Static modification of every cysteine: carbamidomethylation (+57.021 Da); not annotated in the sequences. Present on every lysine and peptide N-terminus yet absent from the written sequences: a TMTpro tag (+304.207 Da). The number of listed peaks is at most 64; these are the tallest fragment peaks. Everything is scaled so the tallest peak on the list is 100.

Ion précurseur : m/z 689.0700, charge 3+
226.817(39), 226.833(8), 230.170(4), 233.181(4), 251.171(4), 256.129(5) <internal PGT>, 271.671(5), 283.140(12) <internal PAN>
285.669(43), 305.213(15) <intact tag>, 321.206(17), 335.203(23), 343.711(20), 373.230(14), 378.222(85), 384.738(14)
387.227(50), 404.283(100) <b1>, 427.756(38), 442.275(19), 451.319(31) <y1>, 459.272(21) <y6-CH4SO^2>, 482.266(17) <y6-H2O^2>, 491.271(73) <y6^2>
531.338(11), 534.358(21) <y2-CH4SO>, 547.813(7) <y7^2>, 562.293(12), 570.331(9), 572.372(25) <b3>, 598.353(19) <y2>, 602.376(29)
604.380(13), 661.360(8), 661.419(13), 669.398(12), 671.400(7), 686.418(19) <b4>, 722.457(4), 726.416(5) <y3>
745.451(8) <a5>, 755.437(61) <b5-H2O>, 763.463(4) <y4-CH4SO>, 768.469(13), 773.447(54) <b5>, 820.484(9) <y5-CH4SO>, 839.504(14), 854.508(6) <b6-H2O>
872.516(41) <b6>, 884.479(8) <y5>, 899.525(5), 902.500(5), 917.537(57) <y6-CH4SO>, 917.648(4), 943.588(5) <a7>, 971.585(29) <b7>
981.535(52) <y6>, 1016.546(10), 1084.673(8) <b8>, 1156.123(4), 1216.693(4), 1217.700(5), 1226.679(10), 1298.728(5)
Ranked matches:
#1 VPANSVVIPGTQM[+15.9949]K [99%]
Molecular formula: C79[13C]14H159N19[15N]4O26S | Cleavages seen: 11 of 13 | Protein's organism: Bdellovibrio bacteriovorus | Neutral mass: 2064.188 Da | Order taken from the database: P2-A3, G10-T11

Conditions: Source species: Bdellovibrio bacteriovorus HD100. The sample: strain: HD100 and K-12 MG1655; material: cell pellet; genotype: wild type; medium: Ca/HEPES buffer. The digestion used trypsin. Instrument for these spectra: Orbitrap Fusion Lumos.